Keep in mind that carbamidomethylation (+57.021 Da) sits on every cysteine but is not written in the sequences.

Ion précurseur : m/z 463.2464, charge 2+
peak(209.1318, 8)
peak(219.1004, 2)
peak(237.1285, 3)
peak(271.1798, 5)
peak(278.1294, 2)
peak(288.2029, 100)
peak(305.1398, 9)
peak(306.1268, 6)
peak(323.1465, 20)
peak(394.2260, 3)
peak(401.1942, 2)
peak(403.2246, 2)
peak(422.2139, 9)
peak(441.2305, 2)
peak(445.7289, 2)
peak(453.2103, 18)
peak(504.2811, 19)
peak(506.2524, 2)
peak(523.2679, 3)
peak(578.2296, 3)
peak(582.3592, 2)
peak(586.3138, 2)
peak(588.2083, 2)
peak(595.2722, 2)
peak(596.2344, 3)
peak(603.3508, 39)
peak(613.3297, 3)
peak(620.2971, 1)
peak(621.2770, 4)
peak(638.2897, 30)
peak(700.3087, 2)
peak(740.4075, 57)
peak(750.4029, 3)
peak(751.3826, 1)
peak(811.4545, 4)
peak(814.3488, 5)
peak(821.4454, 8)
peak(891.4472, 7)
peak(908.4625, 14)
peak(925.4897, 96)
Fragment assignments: 271.1798 y2-NH3 | 288.2029 y2 | 305.1398 b3-H2O | 323.1465 b3 | 403.2246 y3 | 422.2139 b4 | 453.2103 internal HVTD | 504.2811 y4 | 523.2679 b5 | 586.3138 y5-NH3 | 603.3508 y5 | 638.2897 b6 | 740.4075 y6 | 751.3826 b7 | 811.4545 y7 | 925.4897 parent
Plausible peptides:
1) NAHVTDLR	firm, 99%
Modified residues: none
Formula: C38H64N14O13
Error: +0.6 ppm
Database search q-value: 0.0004
Organism: Xenopus laevis
Order not fixed by the main ion series: none

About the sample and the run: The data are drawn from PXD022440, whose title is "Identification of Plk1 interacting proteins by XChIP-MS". In terms of species, the sample is from Xenopus laevis. Conditions of this sample: material: chromatin immunoprecipitate from sperm nuclei replicated in egg extract; extract: formaldehyde cross-linked chromatin immunoprecipitation, in-gel tryptic digest. Cleavage enzyme: trypsin. Spectra were acquired on TripleTOF 4600.